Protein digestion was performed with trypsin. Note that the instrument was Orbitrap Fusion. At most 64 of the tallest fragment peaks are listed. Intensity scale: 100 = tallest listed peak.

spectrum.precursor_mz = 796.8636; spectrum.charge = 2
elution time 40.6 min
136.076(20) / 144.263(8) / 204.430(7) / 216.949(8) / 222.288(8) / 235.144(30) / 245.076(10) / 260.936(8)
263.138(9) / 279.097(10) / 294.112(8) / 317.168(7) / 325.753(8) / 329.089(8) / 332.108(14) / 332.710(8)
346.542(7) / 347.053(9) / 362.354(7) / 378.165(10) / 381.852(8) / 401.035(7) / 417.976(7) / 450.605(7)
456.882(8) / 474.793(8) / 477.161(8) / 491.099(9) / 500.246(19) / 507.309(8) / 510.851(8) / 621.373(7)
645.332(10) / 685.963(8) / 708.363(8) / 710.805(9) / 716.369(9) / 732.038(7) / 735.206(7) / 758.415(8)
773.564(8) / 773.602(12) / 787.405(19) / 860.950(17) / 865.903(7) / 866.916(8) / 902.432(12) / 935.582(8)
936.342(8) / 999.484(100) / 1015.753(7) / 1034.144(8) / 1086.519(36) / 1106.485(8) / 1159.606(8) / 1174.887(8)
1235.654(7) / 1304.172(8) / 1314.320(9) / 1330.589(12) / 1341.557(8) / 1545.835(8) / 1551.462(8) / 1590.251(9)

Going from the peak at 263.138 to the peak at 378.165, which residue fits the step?
Gap 115.027: aspartate (D), residue mass 115.027.

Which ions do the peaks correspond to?
645.332 [y5], 716.369 [y6 +A], 787.405 [y7 +A], 902.432 [y8 +D], 999.484 [y9 +P], 500.246 [y9++], 1086.519 [y10 +S], 1330.589 [y12 +DE], 263.138 [b2 +VY], 378.165 [b3 +D], 235.144 [a2], 332.108 [internal DES], 136.076 [immonium Y]

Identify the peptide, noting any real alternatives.
#1 VYDESPDAANEVQR (99%)